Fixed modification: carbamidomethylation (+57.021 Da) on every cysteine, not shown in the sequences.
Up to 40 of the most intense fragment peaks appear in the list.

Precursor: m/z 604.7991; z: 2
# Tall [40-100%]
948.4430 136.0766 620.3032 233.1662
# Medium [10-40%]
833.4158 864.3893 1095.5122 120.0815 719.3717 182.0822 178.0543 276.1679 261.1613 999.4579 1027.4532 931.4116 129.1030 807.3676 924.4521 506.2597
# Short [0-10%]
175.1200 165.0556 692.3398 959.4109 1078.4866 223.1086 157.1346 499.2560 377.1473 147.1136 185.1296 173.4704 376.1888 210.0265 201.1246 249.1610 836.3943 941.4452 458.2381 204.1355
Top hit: IFDNVNTETR
Chance of being right: 99%
Modifications: none | Calculated mass: 1207.5833 Da | Precursor error: +0.3 ppm | Protein match: Glutamate synthase (NADPH) large chain (KsCSTR_24380, Q1Q3W5) | Residues: 96-105
Annotation:
  948.4430 y8
  620.3032 y5
  233.1662 a2
  833.4158 y7
  1095.5122 y9
  120.0815 imm(F)
  719.3717 y6
  276.1679 y2
  261.1613 b2
  931.4116 y8-NH3
  506.2597 y4
  175.1200 y1
  1078.4866 y9-NH3
  377.1473 int. FDN
  376.1888 b3

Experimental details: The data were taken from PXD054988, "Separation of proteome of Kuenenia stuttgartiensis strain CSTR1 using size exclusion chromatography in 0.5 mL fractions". organism=Candidatus Kuenenia stuttgartensis. Recorded for this sample: run type: fraction series; strain: CSTR1; material: cell extract; extract: size exclusion fraction F3 (0.5 mL); fraction: F3. Proteins were digested with trypsin. Spectra were recorded on Orbitrap Fusion using HCD fragmentation.